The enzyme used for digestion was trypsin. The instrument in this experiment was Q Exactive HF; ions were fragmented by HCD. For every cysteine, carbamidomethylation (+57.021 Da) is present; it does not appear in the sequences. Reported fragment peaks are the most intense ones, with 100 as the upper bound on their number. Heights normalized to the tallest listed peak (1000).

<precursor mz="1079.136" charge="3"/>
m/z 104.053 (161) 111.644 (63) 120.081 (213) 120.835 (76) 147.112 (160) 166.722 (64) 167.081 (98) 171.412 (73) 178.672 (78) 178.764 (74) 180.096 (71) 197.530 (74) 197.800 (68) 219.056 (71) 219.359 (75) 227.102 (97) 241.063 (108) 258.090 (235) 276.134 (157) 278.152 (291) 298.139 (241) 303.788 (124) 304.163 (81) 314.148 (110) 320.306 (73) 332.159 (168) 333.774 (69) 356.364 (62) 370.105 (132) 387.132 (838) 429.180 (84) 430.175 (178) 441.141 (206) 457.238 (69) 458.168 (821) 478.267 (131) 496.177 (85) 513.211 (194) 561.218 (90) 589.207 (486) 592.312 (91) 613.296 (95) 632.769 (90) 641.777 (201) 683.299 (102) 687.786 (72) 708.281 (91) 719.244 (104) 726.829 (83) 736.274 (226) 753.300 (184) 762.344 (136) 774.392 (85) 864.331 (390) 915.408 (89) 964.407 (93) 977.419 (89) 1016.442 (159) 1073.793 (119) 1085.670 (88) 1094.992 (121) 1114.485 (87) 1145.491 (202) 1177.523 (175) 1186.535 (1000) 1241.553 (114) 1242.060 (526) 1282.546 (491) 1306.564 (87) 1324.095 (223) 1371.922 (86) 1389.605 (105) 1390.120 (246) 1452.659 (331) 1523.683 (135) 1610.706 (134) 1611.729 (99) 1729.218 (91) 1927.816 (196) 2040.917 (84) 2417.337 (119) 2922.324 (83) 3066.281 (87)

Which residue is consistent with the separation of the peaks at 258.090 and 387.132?
Subtraction gives 129.042, which matches the residue mass of glutamate (E) (129.043).

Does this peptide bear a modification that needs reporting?
None.

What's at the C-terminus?
That is lysine (K).

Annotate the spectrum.
y1 at 147.112; y2 at 278.152; y4 at 478.267; y5 at 592.312; y7 at 915.408; y8 at 1016.442; y9 at 1145.491; y10 at 1282.546; y10^2 at 641.777; y12 at 1452.659; y12^2 at 726.829; y13 at 1523.683; y13^2 at 762.344; y14 at 1610.706; y17 at 1927.816; y17^2 at 964.407; y18 at 2040.917; y21^2 at 1186.535; y23^2 at 1324.095; y24^2 at 1389.605; b2 at 258.090; b3 at 387.132; b4 at 458.168; b5 at 589.207; b6 at 736.274; b7 at 864.331; y10-H2O^2 at 632.769; y21-H2O^2 at 1177.523; y22-H2O^2 at 1241.553; y22-NH3^2 at 1242.060; a4 at 430.175; a6 at 708.281; internal-PE at 227.102; internal-FQ at 276.134; internal-PEA at 298.139; internal-PSF-H2O at 314.148; internal-PSF at 332.159; internal-PEAM at 429.180; imm. M at 104.053; imm. F at 120.081

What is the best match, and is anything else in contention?
CPEAMFQPSFLGMESAGIHETCYNSIMK (confidence 0.99)